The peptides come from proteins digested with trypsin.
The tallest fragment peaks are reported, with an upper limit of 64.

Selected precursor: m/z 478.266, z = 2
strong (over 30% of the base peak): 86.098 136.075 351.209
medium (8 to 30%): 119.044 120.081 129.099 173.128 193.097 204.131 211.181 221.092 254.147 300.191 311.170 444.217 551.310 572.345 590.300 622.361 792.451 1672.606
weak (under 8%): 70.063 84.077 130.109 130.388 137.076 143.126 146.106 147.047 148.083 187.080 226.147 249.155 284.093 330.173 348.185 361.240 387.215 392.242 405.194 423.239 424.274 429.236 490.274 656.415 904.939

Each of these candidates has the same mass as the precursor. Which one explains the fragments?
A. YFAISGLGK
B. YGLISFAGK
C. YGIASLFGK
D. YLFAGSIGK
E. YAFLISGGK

YGIASLFGK, option C. Series b and y, matched ions: 2 for A, 4 for B, 6 for C, 2 for D and 3 for E.

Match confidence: confident
Ions assigned: imm(L/I) at 86.098; imm(F) at 120.081; y_1-18 at 129.099; imm(Y) at 136.075; imm(Y) iso1 at 137.076; a_2 at 193.097; y_2 at 204.131; b_2 at 221.092; internal SLF-18 at 330.173; internal SLF at 348.185; y_3 at 351.209; b_4-18 at 387.215; y_5 at 551.310; y_6 at 622.361; y_8 at 792.451